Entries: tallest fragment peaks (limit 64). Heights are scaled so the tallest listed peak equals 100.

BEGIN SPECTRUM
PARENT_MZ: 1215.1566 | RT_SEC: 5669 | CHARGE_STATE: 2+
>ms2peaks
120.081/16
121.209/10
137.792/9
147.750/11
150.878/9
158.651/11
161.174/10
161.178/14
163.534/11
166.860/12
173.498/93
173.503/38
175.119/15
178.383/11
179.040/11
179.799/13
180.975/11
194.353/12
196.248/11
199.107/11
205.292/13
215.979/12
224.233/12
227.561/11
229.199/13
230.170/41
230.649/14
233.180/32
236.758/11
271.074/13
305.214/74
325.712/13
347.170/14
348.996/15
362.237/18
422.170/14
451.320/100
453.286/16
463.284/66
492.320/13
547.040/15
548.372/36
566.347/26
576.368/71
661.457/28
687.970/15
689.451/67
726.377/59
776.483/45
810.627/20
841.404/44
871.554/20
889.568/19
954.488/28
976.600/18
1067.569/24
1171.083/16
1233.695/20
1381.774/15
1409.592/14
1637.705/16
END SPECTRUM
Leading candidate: [TMTpro]-GTLLSLSEQELLDC[Carbamidomethyl]DK[TMTpro]
Probability: 0.99
Modified residues: a TMTpro tag on the N-terminus, carbamidomethylation on C14 and a TMTpro tag on K16
Calculated mass: 2428.3016 Da
Mass error: -1.2 ppm
Explained intensity: 52%
Bond coverage: 14 of 15
Precursor neutral mass: 2428.299 Da
Residues the ladder does not order: E8-Q9
Fragment ions: 451.320 [y1]; 305.214 [whole tag]; 576.368 [b3]; 689.451 [b4]; 463.284 [b2]; 726.377 [y3]; 776.483 [b5]; 841.404 [y4]; 548.372 [a3]; 954.488 [y5]; 661.457 [a4]; 566.347 [y2]; 1067.569 [y6]; 871.554 [b6-H2O]; 1233.695 [b9]; 889.568 [b6]; 362.237 [b1]; 976.600 [b7]

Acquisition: The material is from Rattus norvegicus. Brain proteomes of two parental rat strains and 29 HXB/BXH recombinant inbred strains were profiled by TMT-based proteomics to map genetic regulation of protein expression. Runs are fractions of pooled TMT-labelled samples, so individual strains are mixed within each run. Experimental condition: material: whole brain. Proteins were subjected to digestion with trypsin. Fragmentation was carried out by HCD, with Orbitrap Fusion as the instrument.